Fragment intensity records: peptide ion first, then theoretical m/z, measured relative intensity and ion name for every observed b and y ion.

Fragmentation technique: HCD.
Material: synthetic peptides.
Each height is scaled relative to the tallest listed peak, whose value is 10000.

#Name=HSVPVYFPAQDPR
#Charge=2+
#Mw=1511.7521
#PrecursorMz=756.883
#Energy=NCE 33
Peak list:
(175.119,587) <y1+>
(225.098,3403) <b2+>
(272.172,10000) <y2+>
(324.167,1823) <b3+>
(387.199,24) <y3+>
(421.219,50) <b4+>
(515.257,14) <y4+>
(520.288,163) <b5+>
(586.294,31) <y5+>
(595.304,46) <y10++>
(644.838,29) <y11++>
(683.347,677) <y6+>
(683.351,677) <b6+>
(830.416,538) <y7+>
(830.420,538) <b7+>
(993.479,429) <y8+>
(998.509,18) <b9+>
(1092.547,167) <y9+>
(1189.600,3311) <y10+>
(1241.595,422) <b11+>
(1288.668,444) <y11+>
(1375.700,307) <y12+>

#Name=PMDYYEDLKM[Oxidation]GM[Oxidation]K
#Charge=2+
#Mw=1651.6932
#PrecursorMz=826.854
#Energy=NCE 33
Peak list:
(147.113,465) <y1+>
(229.101,2847) <b2+>
(344.127,10000) <b3+>
(351.170,898) <y3+>
(498.205,1263) <y4+>
(507.191,2102) <b4+>
(626.300,1403) <y5+>
(655.294,419) <y10++>
(670.254,1010) <b5+>
(712.807,812) <y11++>
(739.384,478) <y6+>
(799.297,889) <b6+>
(854.411,921) <y7+>
(914.324,1321) <b7+>
(983.454,1448) <y8+>
(1146.517,1061) <y9+>
(1309.580,636) <y10+>
(1424.607,538) <y11+>
(1555.648,319) <y12+>

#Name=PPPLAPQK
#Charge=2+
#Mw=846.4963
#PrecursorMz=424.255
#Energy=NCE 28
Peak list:
(147.113,1026) <y1+>
(195.113,931) <b2+>
(327.203,1879) <y6++>
(372.224,1100) <y3+>
(375.729,10000) <y7++>
(405.250,153) <b4+>
(443.261,495) <y4+>
(476.287,1267) <b5+>
(556.345,249) <y5+>
(653.398,3958) <y6+>
(701.398,442) <b7+>
(750.451,2435) <y7+>

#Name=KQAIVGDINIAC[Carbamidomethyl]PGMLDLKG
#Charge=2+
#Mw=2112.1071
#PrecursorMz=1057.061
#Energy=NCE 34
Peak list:
(204.134,4012) <y2+>
(257.161,1836) <b2+>
(317.218,2893) <y3+>
(328.198,3097) <b3+>
(432.245,1779) <y4+>
(441.282,2943) <b4+>
(540.350,2258) <b5+>
(545.329,1100) <y5+>
(642.342,695) <b12++>
(676.370,561) <y6+>
(712.399,2326) <b7+>
(825.483,1224) <b8+>
(830.444,10000) <y8+>
(939.526,1839) <b9+>
(990.475,2210) <y9+>
(1052.610,1438) <b10+>
(1061.512,2092) <y10+>
(1123.647,1320) <b11+>
(1174.596,620) <y11+>
(1283.678,1432) <b12+>
(1288.639,1220) <y12+>
(1573.771,521) <y15+>

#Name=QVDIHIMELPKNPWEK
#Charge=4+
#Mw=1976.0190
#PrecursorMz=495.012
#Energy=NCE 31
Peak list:
(147.113,4548) <y1+>
(276.155,2854) <y2+>
(280.147,1852) <y4++>
(449.743,6694) <y7++>
(462.235,2068) <y3+>
(506.285,2783) <y8++>
(507.934,8643) <y12+++>
(545.629,2810) <y13+++>
(559.287,10000) <y4+>
(570.806,1127) <y9++>
(583.971,6597) <y14+++>
(616.994,1445) <y15+++>
(636.326,3652) <y10++>
(673.330,5796) <y5+>
(692.868,6147) <y11++>
(761.398,2383) <y12++>
(801.425,1741) <y6+>
(898.478,6426) <y7+>
(1271.645,537) <y10+>
(1384.729,405) <y11+>

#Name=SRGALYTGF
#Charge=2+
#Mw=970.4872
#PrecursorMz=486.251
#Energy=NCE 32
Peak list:
(166.086,10000) <y1+>
(223.108,6738) <y2+>
(244.140,271) <b2+>
(324.155,1252) <y3+>
(372.199,693) <b4+>
(375.201,331) <b7++>
(403.711,265) <b8++>
(485.283,4194) <b5+>
(648.346,6206) <b6+>
(749.394,4343) <b7+>
(806.416,5654) <b8+>

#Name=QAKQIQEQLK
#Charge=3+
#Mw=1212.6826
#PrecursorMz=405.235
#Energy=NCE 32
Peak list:
(147.113,10000) <y1+>
(200.103,431) <b2+>
(260.197,7549) <y2+>
(323.182,271) <y5++>
(328.198,3889) <b3+>
(388.255,2413) <y3+>
(413.725,548) <b7++>
(443.753,196) <y7++>
(456.257,2136) <b4+>
(507.801,872) <y8++>
(517.298,9946) <y4+>
(534.296,1094) <b9++>
(543.319,633) <y9++>
(569.341,1714) <b5+>
(645.357,6128) <y5+>
(758.441,2678) <y6+>
(826.442,199) <b7+>
(886.499,1005) <y7+>

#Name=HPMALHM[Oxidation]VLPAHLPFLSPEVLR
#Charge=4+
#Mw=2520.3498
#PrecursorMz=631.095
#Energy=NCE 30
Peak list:
(175.119,1349) <y1+>
(235.119,734) <b2+>
(344.173,666) <b6++>
(417.691,1411) <b7++>
(451.230,4138) <b12+++>
(467.225,1566) <b8++>
(488.925,538) <b13+++>
(523.767,3440) <b9++>
(529.306,4048) <y9++>
(550.281,633) <b5+>
(572.294,555) <b10++>
(585.848,695) <y10++>
(607.812,4097) <b11++>
(613.367,3879) <y5+>
(676.342,2396) <b12++>
(700.399,4180) <y6+>
(732.884,1248) <b13++>
(738.422,470) <y13++>
(813.483,2986) <y7+>
(960.551,2163) <y8+>
(1046.527,1335) <b9+>
(1057.604,10000) <y9+>
(1214.617,581) <b11+>

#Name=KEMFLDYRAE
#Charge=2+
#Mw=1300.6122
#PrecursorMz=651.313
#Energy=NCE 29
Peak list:
(148.060,215) <y1+>
(219.098,203) <y2+>
(258.145,1506) <b2+>
(375.199,555) <y3+>
(389.185,1510) <b3+>
(457.224,52) <y7++>
(522.745,82) <y8++>
(536.254,936) <b4+>
(538.262,10000) <y4+>
(542.268,797) <b8++>
(577.787,414) <b9++>
(649.338,690) <b5+>
(653.289,3569) <y5+>
(764.365,2542) <b6+>
(766.373,3940) <y6+>
(913.441,4402) <y7+>
(927.428,130) <b7+>
(1044.482,7354) <y8+>
(1173.525,5229) <y9+>

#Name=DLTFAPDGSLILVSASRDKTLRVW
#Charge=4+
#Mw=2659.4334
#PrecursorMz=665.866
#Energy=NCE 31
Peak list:
(205.097,4370) <y1+>
(229.118,3938) <b2+>
(330.166,1631) <b3+>
(659.865,2615) <y11++>
(705.064,10000) <y19+++>
(709.399,4658) <y12++>
(728.743,5361) <y20+++>
(765.941,6167) <y13++>
(822.483,3052) <y14++>
(879.025,1904) <y15++>
(951.052,3503) <y17++>
(1008.565,4578) <y18++>
(1057.092,5239) <y19++>
(1092.610,2277) <y20++>

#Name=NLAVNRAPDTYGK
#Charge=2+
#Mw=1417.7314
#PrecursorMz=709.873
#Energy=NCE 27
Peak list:
(147.113,2644) <y1+>
(204.134,7583) <y2+>
(228.134,6206) <b2+>
(299.171,5488) <b3+>
(367.198,3938) <y3+>
(398.240,741) <b4+>
(468.245,8945) <y4+>
(511.257,1311) <y9++>
(560.791,1953) <y10++>
(583.272,901) <y5+>
(596.309,6885) <y11++>
(636.820,663) <b12++>
(652.852,2286) <y12++>
(668.384,1947) <b6+>
(680.325,4670) <y6+>
(739.421,4202) <b7+>
(751.362,1608) <y7+>
(907.463,1190) <y8+>
(951.501,10000) <b9+>
(1021.506,3562) <y9+>
(1052.548,2988) <b10+>
(1120.575,4338) <y10+>
(1191.612,5352) <y11+>
(1215.612,5410) <b11+>
(1272.633,2485) <b12+>

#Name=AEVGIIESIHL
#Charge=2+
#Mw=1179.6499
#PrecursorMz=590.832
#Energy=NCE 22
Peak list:
(132.102,77) <y1+>
(201.087,6577) <b2+>
(269.161,895) <y2+>
(300.155,3005) <b3+>
(356.205,45) <y6++>
(357.177,2397) <b4+>
(382.245,260) <y3+>
(412.747,313) <y7++>
(441.258,114) <y8++>
(469.277,1613) <y4+>
(470.261,4238) <b5+>
(490.792,7417) <y9++>
(525.285,352) <b10++>
(583.345,1322) <b6+>
(598.320,3779) <y5+>
(711.404,10000) <y6+>
(799.420,136) <b8+>
(824.488,1757) <y7+>
(881.509,8208) <y8+>
(912.504,90) <b9+>
(980.578,3867) <y9+>
(1049.563,70) <b10+>

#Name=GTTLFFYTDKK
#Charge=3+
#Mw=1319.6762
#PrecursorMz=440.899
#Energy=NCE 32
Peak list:
(138.108,853) <y2++>
(147.113,4148) <y1+>
(159.076,4189) <b2+>
(246.145,671) <y4++>
(260.124,176) <b3+>
(275.208,10000) <y2+>
(327.676,695) <y5++>
(373.208,202) <b4+>
(390.235,3125) <y3+>
(401.211,700) <y6++>
(474.745,2502) <y7++>
(491.282,8804) <y4+>
(531.287,593) <y8++>
(581.811,377) <y9++>
(654.346,8374) <y5+>
(667.345,364) <b6+>
(801.414,6704) <y6+>
(931.456,280) <b8+>
(948.483,6152) <y7+>
(1061.567,170) <y8+>

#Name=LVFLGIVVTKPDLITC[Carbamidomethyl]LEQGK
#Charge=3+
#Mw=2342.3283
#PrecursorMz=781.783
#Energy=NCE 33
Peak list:
(147.113,2817) <y1+>
(204.134,1787) <y2+>
(213.160,7026) <b2+>
(332.193,2563) <y3+>
(360.228,4565) <b3+>
(530.334,2006) <b5+>
(701.374,2174) <y12++>
(751.898,2993) <y13++>
(801.432,2527) <y14++>
(835.398,3523) <y7+>
(850.966,3345) <y15++>
(948.482,1931) <y8+>
(992.561,2064) <y18++>
(1066.095,3655) <y19++>
(1273.646,10000) <y11+>